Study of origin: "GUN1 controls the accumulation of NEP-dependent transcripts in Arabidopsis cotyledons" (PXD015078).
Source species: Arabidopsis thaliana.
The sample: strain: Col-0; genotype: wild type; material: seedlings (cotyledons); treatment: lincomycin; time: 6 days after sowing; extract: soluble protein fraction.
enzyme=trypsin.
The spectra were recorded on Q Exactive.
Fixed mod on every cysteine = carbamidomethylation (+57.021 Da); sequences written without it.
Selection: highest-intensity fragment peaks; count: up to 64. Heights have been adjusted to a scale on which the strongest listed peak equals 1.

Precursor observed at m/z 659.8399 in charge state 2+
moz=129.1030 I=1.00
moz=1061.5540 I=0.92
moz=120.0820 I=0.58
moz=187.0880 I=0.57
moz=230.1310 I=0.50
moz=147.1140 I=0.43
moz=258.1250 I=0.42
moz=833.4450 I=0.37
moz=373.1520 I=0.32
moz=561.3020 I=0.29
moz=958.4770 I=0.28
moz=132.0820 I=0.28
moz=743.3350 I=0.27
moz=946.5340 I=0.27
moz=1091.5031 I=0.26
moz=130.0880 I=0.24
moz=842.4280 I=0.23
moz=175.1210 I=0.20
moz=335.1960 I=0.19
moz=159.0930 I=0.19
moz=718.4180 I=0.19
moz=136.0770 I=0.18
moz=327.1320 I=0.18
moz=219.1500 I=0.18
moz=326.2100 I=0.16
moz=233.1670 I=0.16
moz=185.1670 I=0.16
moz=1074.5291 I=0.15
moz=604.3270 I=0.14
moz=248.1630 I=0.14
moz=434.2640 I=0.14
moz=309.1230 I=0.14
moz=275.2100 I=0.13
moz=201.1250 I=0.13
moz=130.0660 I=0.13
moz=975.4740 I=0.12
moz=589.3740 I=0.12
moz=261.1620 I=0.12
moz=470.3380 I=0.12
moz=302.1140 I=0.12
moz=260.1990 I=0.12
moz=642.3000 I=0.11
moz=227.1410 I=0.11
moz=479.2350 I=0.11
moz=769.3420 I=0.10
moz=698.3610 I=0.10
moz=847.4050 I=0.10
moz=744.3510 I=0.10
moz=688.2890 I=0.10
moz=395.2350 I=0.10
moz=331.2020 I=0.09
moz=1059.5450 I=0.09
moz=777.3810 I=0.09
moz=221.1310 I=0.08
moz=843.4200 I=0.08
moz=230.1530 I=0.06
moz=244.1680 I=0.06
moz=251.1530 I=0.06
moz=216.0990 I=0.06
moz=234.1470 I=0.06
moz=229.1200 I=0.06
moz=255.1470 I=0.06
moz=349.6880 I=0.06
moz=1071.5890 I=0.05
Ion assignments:
y1 +K: 147.11
y2 +K: 275.21
y5 +NTV: 589.37
y6 +E: 718.42
y7 +D: 833.45
y8 +L: 946.53
y9 +D: 1061.55
b2 +AW: 258.13
b3 +D: 373.15
y1-H2O: 129.10
y1-NH3: 130.09
a2: 230.13
immonium W: 159.09
Candidate: AWDLDENTVKK (99%)
Elemental formula: C58H91N15O20
Calculated mass: 1317.6565 Da
Precursor error: +6.6 ppm
Explained intensity: 40%
Cleavages seen: 7 of 10
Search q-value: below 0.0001
Measured neutral mass: 1317.665 Da
Residues the ladder does not order: A1-W2, N7-V9